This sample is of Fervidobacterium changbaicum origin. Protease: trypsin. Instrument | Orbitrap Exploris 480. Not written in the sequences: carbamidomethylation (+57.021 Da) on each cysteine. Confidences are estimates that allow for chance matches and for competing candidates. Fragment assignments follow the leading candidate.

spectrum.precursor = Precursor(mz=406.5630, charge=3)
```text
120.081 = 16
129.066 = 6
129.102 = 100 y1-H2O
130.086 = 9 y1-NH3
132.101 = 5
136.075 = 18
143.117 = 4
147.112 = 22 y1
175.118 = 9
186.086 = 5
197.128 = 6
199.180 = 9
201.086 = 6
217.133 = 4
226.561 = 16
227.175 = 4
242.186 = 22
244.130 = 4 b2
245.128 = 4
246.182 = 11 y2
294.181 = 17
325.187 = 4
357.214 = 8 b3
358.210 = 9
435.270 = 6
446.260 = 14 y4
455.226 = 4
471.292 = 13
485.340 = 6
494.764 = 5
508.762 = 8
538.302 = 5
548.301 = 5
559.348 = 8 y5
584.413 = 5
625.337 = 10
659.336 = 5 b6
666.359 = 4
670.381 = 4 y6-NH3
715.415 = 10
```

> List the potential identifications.
KDLSSQIAEVK
Chance of being right: 99%

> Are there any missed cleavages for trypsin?
1 missed: after K1.